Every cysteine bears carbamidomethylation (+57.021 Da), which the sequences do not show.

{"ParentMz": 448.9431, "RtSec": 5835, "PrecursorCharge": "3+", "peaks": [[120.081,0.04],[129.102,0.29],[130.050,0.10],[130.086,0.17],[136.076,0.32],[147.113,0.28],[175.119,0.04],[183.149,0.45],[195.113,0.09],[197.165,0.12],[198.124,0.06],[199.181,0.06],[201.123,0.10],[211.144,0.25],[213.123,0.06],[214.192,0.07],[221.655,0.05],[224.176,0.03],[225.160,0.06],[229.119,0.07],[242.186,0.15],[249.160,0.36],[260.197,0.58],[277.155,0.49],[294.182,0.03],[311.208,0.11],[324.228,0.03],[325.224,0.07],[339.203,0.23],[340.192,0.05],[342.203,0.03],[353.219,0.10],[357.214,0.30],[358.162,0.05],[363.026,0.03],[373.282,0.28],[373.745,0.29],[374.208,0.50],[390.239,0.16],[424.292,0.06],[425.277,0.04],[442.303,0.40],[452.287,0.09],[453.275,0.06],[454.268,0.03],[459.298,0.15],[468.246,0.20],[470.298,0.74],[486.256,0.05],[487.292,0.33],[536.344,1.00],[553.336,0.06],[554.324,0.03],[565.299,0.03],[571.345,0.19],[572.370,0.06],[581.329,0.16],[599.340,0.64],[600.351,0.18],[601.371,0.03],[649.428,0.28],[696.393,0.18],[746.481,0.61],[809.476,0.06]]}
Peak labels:
  147.113 y(1)
  260.197 y(2)
  373.282 y(3)
  536.344 y(4)
  649.428 y(5)
  746.481 y(6)
  373.745 y(6)^2+
  242.186 b(2)
  357.214 b(3)
  470.298 b(4)
  599.340 b(5)
  696.393 b(6)
  809.476 b(7)
  129.102 y(1)-H2O
  130.086 y(1)-NH3
  600.351 y(10)-NH3^2+
  224.176 b(2)-H2O
  225.160 b(2)-NH3
  339.203 b(3)-H2O
  452.287 b(4)-H2O
  453.275 b(4)-NH3
  581.329 b(5)-H2O
  214.192 a(2)
  442.303 a(4)
  571.345 a(5)
  183.149 internal PI-CO
  201.123 internal LD-CO
  211.144 internal PI
  229.119 internal LD
  249.160 internal IY-CO
  277.155 internal IY
  342.203 internal LDI
  358.162 internal DIE
  374.208 internal PIY
  390.239 internal IYL
  487.292 internal PIYL
  136.076 imm(Y)
Candidates:
1) KLDIEPIYLLK	confident, 99%
Formula: C65H109N13O17
Theoretical neutral mass: 1343.8064 Da
Error: +0.8 ppm
Matched intensity: 85%
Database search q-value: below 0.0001
Source protein: Magnesium transport protein CorA (corA, O50455)
Position in protein: 220-230
Species: Mycobacterium tuberculosis

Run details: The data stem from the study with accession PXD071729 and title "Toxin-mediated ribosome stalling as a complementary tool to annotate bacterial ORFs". The analysed material came from Mycobacterium tuberculosis H37Rv. Peptides were produced with trypsin as the protease. Instrument = Orbitrap Eclipse.